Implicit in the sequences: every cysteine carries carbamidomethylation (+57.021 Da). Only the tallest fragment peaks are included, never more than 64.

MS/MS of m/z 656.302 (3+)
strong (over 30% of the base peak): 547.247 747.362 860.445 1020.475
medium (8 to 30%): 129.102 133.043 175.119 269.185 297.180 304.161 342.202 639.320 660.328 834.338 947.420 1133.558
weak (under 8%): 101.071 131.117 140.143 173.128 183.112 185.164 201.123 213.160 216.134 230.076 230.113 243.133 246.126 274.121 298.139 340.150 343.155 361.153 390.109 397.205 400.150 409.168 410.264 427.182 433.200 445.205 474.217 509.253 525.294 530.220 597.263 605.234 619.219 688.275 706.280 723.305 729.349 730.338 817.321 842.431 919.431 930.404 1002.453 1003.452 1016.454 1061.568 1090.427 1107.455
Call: SKNDCTQLCLSLNEER 0.98
Calculated mass: 1965.8884 Da
Intensity explained: 76%
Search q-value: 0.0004
Stretches of unproven order: S1-K2, N3-D4
Interpreted peaks: 101.071 -> Imm-Q | 133.043 -> Imm-C(cam) | 173.128 -> LS-CO internal | 175.119 -> y1 | 183.112 -> LS-H2O internal | 201.123 -> LS internal | 216.134 -> b2 | 230.076 -> ND internal | 230.113 -> TQ internal | 246.126 -> LC-CO internal | 274.121 -> LC internal | 304.161 -> y2 | 361.153 -> CLS internal | 390.109 -> NDC internal | 433.200 -> y3 | 445.205 -> b4 | 474.217 -> b8 2+ | 530.220 -> y4-NH3 | 547.247 -> y4 | 605.234 -> b5 | 660.328 -> y5 | 688.275 -> b6-H2O | 706.280 -> b6 | 729.349 -> y6-H2O | 730.338 -> y6-NH3 | 747.362 -> y6 | 834.338 -> b7 | 842.431 -> y7-H2O | 860.445 -> y7 | 919.431 -> a8 | 930.404 -> b8-NH3 | 947.420 -> b8 | 1003.452 -> y8-NH3 | 1020.475 -> y8 | 1090.427 -> b9-NH3 | 1107.455 -> b9 | 1133.558 -> y9

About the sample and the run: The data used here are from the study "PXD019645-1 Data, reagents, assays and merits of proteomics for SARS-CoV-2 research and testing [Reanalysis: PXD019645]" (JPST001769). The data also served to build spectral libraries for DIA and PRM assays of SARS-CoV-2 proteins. Digestion: trypsin. Data were collected on Orbitrap Fusion Lumos.